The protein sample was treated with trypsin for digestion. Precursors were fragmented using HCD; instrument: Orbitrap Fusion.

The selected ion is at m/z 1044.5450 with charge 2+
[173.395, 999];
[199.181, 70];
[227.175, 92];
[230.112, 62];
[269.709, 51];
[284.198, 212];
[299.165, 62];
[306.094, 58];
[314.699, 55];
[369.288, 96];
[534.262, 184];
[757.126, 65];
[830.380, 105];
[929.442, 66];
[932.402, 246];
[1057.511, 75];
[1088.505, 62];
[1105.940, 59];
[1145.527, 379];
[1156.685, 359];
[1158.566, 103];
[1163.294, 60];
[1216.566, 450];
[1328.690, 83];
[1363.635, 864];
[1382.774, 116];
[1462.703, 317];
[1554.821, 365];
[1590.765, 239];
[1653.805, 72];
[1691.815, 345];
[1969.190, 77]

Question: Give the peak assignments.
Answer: y5+ at 534.26, y9+ at 932.40, y10+ +R at 1088.51, y11+ +G at 1145.53, y12+ +A at 1216.57, y13+ +F at 1363.64, y14+ +V at 1462.70, y15+ +Q at 1590.77, y16+ +T at 1691.82, b2+ +LL at 227.18, b3+ +G at 284.20, b11+ at 1156.69, b13+ +PE at 1382.77, b15+ +GD at 1554.82, a2+ at 199.18, int. TQ at 230.11

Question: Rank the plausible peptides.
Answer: {"LLGLTQVFAGRPEGDPMSSL": 0.99}

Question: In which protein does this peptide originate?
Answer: SCP-2 sterol transfer family protein (FEAC_06180, A0A0D8FW49), residues 122 to 141.

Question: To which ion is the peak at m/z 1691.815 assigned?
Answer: m/z 1691.815 represents y16+, namely the last 16 residues (TQVFAGRPEGDPMSSL), charge 1+.